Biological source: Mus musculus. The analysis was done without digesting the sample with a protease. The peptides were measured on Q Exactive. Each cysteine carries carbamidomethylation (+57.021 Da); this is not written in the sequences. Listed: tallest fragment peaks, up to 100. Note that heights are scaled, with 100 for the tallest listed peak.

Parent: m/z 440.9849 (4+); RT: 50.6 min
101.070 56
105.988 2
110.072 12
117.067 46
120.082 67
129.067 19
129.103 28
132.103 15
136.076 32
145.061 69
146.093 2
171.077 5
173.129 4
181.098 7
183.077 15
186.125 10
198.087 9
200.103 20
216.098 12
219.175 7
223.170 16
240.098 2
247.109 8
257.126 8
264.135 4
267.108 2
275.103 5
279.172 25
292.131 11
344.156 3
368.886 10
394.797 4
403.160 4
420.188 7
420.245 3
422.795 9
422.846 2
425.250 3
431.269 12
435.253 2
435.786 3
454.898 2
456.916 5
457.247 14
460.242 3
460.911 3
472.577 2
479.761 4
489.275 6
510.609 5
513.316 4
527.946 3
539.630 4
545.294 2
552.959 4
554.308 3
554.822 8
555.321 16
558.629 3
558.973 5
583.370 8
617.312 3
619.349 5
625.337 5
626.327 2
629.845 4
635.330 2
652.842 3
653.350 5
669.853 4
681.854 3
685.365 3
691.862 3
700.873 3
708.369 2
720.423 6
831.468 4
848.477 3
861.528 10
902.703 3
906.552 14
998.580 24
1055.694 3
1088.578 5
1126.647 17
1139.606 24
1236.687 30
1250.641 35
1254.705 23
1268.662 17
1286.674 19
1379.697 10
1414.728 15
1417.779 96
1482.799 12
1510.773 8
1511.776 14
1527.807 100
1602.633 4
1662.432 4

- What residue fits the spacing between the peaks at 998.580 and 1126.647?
  The spacing of 128.067 matches glutamine (Q), whose residue mass is 128.059.

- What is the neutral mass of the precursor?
  Multiplying (m/z − 1.00728) by 4 gives a neutral mass of 1759.910 Da.

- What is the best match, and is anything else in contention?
    SGAQYQQHGRALGKFL | 99%

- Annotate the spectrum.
  132.103 is y1 +L, 279.172 is y2 +F, 861.528 is y8, 431.269 is y8^2, 998.580 is y9 +H, 1126.647 is y10 +Q, 1254.705 is y11 +Q, 1417.779 is y12 +Y, 539.630 is y14^3 +AQ, 558.629 is y15^3 +G, 145.061 is b2 +SG, 216.098 is b3 +A, 344.156 is b4 +Q, 555.321 is y10-NH3^2, 619.349 is y11-NH3^2, 700.873 is y12-NH3^2, 198.087 is b3-H2O, 117.067 is a2, 129.067 is int(GA), 186.125 is int(GK), 200.103 is int(AQ), 257.126 is int(QQ), 264.135 is int(QY-CO), 292.131 is int(QY), 420.188 is int(QYQ), 101.070 is Imm-Q, 110.072 is Imm-H, 120.082 is Imm-F, 136.076 is Imm-Y